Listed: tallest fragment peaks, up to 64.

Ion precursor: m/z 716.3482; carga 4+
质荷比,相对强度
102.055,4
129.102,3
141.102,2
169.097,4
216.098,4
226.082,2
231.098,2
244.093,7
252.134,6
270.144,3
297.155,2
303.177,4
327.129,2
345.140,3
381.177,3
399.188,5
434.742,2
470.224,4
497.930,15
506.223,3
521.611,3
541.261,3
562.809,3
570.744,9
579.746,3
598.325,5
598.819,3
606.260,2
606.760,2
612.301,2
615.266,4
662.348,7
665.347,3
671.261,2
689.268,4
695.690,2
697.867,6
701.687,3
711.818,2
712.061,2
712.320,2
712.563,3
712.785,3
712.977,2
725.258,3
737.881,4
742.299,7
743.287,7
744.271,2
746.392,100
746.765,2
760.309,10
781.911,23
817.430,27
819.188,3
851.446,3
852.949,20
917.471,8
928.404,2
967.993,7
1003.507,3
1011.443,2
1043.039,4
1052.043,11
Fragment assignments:
102.055  imm. E
141.102  AP-CO internal
169.097  AP internal
216.098  a2+
226.082  b2-H2O+
231.098  ET internal
244.093  b2+
252.134  TAP-H2O internal
270.144  TAP internal
297.155  PAQ internal
327.129  b3-H2O+
345.140  b3+
399.188  PATE internal
434.742  y9++
470.224  PATEA internal
497.930  y15+++
521.611  y16+++
541.261  PATEAA internal
598.325  y12++
662.348  y13++
671.261  b6-H2O+
689.268  b6+
697.867  y14++
701.687  y22+++
737.881  y15-NH3++
742.299  b7-H2O+
743.287  b7-NH3+
746.392  y15++
760.309  b7+
781.911  y16++
817.430  y17++
851.446  y9-NH3+
852.949  y18++
917.471  y19++
928.404  b9+
967.993  y20++
1003.507  y21++
1011.443  b10-H2O+
1043.039  y22-H2O++
1052.043  y22++
Interpretation: NETENTAPATEAAAPAQAQQPATGGRGPR
Probability: 99%
Modifications: none; Theoretical neutral mass: 2861.3652 Da; Precursor error: -0.5 ppm; Explained intensity: 83%; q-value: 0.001; Protein match: Small ribosomal subunit protein uS5 (rpsE, A0A2N8I790); Residues: 3-31; Precursor neutral mass: 2861.364 Da; Peptide ends: one end was not made by the enzyme; Order not fixed by the main ion series: N1-E2, E4-T6, A18-Q20, P21-R29

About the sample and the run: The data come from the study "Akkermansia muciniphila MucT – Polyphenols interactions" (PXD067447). In terms of species, the sample is from Akkermansia muciniphila ATCC BAA-835. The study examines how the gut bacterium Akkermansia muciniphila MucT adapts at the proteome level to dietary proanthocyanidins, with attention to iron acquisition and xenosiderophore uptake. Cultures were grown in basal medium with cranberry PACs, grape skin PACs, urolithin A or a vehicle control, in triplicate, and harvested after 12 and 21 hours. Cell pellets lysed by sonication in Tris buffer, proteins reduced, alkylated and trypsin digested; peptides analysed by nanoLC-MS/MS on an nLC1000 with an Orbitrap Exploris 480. Experimental condition: strain: MucT (ATCC BAA-835); material: cells; medium: basal medium; treatment: vehicle control; time: 21 h. Protein digestion was performed with trypsin. How were the spectra acquired? On Orbitrap Exploris 480, using HCD.